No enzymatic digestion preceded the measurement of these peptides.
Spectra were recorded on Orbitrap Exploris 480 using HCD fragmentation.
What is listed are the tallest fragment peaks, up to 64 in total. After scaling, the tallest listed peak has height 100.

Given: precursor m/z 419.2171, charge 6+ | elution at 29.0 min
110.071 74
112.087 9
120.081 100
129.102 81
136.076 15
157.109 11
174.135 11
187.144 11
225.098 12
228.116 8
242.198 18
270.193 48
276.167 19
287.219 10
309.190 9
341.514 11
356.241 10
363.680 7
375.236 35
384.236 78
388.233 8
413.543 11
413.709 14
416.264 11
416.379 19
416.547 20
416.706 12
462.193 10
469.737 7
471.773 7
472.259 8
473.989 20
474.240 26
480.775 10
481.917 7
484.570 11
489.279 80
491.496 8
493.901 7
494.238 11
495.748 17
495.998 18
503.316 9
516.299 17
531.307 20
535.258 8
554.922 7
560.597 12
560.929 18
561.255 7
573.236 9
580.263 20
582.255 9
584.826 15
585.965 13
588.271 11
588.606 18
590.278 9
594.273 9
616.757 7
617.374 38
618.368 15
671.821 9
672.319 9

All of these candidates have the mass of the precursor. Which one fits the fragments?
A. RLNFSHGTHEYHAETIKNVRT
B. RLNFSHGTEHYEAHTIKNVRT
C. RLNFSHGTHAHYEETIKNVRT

Answer: A

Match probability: 0.99
Interpreted peaks:
immonium H	110.071
immonium R-NH3	112.087
immonium F	120.081
immonium Y	136.076
internal-SH	225.098
a2+	242.198
b2+	270.193
y2+	276.167
y5++	309.190
a3+	356.241
y3+	375.236
b3+	384.236
precursor-NH3^6	416.379
precursor-NH3^6 isotope	416.547
y8-H2O++	471.773
y8++	480.775
y4+	489.279
b12+++	493.901
b12+++ isotope	494.238
y9++	516.299
b4+	531.307
b14+++	560.597
b14+++ isotope	560.929
y10++	584.826
y15+++	585.965
b15+++	594.273
y5+	617.374
b11++	671.821
b11++ isotope	672.319